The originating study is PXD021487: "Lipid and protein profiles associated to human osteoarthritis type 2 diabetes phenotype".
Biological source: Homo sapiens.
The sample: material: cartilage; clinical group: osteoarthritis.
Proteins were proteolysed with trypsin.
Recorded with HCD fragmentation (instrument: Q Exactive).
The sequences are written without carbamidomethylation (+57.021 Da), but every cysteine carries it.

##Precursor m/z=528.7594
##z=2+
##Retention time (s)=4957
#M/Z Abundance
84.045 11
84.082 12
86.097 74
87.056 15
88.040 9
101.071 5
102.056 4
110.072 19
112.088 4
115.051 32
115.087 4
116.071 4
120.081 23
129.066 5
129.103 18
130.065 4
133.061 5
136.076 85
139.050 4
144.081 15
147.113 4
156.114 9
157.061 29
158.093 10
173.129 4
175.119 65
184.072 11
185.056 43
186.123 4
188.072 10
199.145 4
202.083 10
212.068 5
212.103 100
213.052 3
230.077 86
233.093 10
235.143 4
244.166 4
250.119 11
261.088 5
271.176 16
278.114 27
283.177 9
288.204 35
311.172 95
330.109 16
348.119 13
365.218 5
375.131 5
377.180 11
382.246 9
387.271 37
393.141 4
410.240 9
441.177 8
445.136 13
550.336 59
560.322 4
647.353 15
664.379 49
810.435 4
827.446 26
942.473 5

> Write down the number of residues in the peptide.
Residues: 8.

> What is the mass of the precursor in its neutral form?
1055.504 Da, where the mass equals 2 times (m/z − 1.00728).

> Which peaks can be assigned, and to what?
86.097 -> imm. L/I | 87.056 -> a1 | 112.088 -> imm. R-17 | 136.076 -> imm. Y | 158.093 -> y1-17 | 175.119 -> y1 | 202.083 -> a2 | 212.068 -> b2-18 | 213.052 -> b2-17 | 230.077 -> b2 | 250.119 -> YN-28 internal | 271.176 -> y2-17 | 278.114 -> YN internal | 288.204 -> y2 | 375.131 -> b3-18 | 377.180 -> NYV internal | 387.271 -> y3 | 393.141 -> b3 | 441.177 -> YNY internal | 550.336 -> y4 | 647.353 -> y5-17 | 664.379 -> y5 | 827.446 -> y6 | 942.473 -> y7

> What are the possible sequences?
NN[+0.9840]YNYVIR (fairly confident); N[+0.9840]NYNYVIR (doubtful)
The fragments leave the site open.

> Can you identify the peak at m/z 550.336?
m/z 550.336, ion y4, the last 4 residues (YVIR), charge 1+.